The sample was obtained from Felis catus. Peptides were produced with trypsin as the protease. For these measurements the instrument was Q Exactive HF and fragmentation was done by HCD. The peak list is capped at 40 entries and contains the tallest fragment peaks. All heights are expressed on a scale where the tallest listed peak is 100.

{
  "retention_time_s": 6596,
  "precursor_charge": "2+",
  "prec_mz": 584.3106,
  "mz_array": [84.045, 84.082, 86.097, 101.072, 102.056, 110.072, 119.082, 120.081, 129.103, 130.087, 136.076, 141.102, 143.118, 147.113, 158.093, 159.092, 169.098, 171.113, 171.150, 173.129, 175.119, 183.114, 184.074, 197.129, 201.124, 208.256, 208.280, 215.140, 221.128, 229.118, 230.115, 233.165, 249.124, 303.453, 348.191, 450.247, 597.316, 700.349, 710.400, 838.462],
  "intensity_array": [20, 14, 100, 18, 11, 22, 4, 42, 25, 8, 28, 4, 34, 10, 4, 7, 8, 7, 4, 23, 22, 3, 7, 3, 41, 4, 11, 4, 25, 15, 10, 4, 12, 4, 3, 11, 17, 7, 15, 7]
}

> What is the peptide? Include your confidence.
DLTQLFGFAR
Posterior probability: 99%
Alternative assignments: none

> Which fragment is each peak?
immonium Q-NH3 (84.05); immonium L/I (86.10); immonium Q (101.07); immonium F (120.08); y1-NH3+ (158.09); y1+ (175.12); int LT-H2O (197.13); a2+ (201.12); int LT (215.14); b2+ (229.12); int TQ (230.12); y4+ (450.25); y5+ (597.32); y6+ (710.40); y7+ (838.46)

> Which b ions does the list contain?
b2.

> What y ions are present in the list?
y1, y4, y5, y6 and y7.